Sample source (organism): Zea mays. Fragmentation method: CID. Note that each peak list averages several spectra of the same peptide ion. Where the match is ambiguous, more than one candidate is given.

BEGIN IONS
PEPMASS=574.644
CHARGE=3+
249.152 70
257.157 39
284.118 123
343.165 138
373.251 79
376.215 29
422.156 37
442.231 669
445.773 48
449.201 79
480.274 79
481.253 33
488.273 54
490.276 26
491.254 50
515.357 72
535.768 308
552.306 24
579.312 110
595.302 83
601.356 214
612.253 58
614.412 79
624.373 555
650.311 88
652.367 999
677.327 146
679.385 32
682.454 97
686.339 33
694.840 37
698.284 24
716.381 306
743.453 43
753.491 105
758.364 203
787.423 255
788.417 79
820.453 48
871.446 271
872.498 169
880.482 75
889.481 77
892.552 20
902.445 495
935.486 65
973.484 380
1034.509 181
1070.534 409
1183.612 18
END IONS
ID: RADVPLPADADLDVVR (near certain, 99%)
Mods: none | Calculated mass: 1720.9108 Da | Bond coverage: 11 of 15 | Residues whose order the peaks leave open: R1-D3, V14-R16
Fragment matches:
257.157 y2-NH3
284.118 internal-PAD
343.165 b3
373.251 y3
442.231 b4
488.273 y4
535.768 y10^2
601.356 y5
624.373 a6
652.367 b6
716.381 y6
787.423 y7
788.417 y7 isotope
820.453 b8
902.445 y8
935.486 b9
973.484 y9
1070.534 y10
1183.612 y11